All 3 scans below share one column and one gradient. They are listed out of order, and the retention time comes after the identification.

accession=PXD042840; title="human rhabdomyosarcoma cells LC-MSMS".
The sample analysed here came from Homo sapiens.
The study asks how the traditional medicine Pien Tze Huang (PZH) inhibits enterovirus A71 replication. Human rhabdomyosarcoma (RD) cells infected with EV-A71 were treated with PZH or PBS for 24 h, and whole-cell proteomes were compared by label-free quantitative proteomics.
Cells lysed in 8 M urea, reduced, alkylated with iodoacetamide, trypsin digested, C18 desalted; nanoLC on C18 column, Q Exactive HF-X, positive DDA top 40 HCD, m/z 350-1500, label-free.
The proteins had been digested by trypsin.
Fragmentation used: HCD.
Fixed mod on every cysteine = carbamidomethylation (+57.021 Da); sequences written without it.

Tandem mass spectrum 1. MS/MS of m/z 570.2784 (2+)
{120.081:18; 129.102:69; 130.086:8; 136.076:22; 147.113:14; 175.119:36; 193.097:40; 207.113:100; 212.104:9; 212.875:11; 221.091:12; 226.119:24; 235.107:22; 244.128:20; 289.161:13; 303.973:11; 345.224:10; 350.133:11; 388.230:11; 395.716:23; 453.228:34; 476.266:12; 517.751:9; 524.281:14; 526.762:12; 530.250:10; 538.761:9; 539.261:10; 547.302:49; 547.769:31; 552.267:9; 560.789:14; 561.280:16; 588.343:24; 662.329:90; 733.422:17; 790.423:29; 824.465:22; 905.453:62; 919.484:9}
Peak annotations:
| m/z | ion |
|---|---|
| 175.119 | y1+ |
| 345.224 | y3+ |
| 476.266 | y4+ |
| 547.302 | y5+ |
| 662.329 | y6+ |
| 790.423 | y7+ |
| 395.716 | y7++ |
| 905.453 | y8+ |
| 453.228 | y8++ |
| 526.762 | y9++ |
| 235.107 | b2+ |
| 350.133 | b3+ |
| 207.113 | a2+ |
| 561.280 | parent-H2O++ |
| 244.128 | int DK |
| 120.081 | Imm-F |
Ranking:
1. SFDKDAMVAR (confidence 0.99)
Retention time: 32.8 min

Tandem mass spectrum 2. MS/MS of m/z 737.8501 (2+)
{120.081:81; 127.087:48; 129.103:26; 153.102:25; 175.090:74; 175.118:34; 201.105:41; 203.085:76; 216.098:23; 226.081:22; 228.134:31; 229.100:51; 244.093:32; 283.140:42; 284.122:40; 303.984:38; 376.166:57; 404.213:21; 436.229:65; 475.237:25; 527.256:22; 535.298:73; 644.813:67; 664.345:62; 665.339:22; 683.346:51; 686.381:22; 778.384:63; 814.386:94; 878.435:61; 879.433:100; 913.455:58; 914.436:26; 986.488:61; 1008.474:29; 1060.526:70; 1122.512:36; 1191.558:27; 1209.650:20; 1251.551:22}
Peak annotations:
| m/z | ion |
|---|---|
| 527.256 | y4+ |
| 683.346 | y6+ |
| 814.386 | y7+ |
| 913.455 | y8+ |
| 1060.526 | y9+ |
| 1191.558 | y10+ |
| 644.813 | y11++ |
| 284.122 | b3+ |
| 129.103 | y1-H2O+ |
| 665.339 | y6-H2O+ |
| 376.166 | int PMF |
| 475.237 | int PMFV |
| 120.081 | Imm-F |
Ranking:
1. DAPMFVMGVNHEK (confidence 0.99)
Retention time: 51.7 min

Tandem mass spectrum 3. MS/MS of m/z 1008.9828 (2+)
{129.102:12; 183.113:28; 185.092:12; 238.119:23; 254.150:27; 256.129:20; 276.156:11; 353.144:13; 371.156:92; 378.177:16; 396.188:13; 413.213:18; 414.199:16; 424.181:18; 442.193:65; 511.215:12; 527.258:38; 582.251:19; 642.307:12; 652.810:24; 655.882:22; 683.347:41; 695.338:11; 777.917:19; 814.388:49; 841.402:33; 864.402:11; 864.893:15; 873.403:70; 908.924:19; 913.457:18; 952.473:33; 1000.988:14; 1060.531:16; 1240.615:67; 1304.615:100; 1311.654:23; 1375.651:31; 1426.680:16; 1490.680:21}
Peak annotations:
| m/z | ion |
|---|---|
| 276.156 | y2+ |
| 413.213 | y3+ |
| 527.258 | y4+ |
| 683.347 | y6+ |
| 814.388 | y7+ |
| 913.457 | y8+ |
| 1060.531 | y9+ |
| 1304.615 | y11+ |
| 652.810 | y11++ |
| 1375.651 | y12+ |
| 873.403 | y16++ |
| 908.924 | y17++ |
| 642.307 | b7+ |
| 129.102 | y1-H2O+ |
| 396.188 | y3-NH3+ |
| 1240.615 | y11-CH4SO+ |
| 1311.654 | y12-CH4SO+ |
| 1426.680 | y13-CH4SO+ |
| 841.402 | y16-CH4SO++ |
| 864.402 | y16-H2O++ |
| 864.893 | y16-NH3++ |
| 183.113 | b2-H2O+ |
| 254.150 | b3-H2O+ |
| 695.338 | b8-H2O+ |
| 185.092 | int PS |
| 238.119 | int SAP-H2O |
| 256.129 | int SAP |
| 371.156 | int PSAD |
| 442.193 | int PSADA |
Ranking:
1. ISAPSADAPM(+15.99)FVMGVNHEK (confidence 0.95)
Retention time: 51.7 min